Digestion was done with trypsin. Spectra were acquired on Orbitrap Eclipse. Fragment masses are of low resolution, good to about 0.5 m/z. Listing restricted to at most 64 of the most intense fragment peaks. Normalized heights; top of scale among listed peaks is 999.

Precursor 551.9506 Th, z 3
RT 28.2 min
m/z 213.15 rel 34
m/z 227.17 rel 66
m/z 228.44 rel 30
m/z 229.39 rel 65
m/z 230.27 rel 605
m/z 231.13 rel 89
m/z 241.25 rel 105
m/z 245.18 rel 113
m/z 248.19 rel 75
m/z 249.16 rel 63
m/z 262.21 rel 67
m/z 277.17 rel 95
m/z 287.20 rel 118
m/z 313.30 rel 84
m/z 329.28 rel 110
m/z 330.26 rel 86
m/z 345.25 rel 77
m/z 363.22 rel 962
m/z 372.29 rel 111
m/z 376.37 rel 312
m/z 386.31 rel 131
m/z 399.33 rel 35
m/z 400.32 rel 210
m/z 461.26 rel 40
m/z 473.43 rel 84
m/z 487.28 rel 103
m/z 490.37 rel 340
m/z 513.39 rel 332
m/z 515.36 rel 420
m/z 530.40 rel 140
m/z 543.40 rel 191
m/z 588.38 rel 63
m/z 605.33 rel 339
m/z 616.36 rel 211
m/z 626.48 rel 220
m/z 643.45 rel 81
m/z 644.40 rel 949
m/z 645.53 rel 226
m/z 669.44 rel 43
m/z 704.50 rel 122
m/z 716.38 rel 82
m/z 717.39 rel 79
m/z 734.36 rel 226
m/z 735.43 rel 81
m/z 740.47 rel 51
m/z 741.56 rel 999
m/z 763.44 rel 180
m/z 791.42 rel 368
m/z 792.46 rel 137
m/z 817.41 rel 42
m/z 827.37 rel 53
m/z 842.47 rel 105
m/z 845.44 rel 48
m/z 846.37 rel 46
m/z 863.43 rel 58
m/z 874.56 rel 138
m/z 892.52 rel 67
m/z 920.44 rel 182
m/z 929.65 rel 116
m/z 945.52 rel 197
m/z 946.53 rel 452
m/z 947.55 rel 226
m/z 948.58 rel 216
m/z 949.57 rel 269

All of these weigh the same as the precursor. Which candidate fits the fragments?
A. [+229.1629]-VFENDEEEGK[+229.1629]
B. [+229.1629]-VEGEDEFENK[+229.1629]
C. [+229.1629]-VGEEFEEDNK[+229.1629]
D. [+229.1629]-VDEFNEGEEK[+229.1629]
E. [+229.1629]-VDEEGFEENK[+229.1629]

C.

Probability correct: 99%
What each peak is: {"b1": 329.28, "y1": 376.37, "b2": 386.31, "a3": 487.28, "y2": 490.37, "b3": 515.36, "y3-NH3": 588.38, "y3": 605.33, "a4": 616.36, "b4": 644.40, "b4 iso1": 645.53, "y4-H2O": 716.38, "y4": 734.36, "y4 iso1": 735.43, "b5": 791.42, "b5 iso1": 792.46, "y5-H2O": 845.44, "y5": 863.43, "b6": 920.44}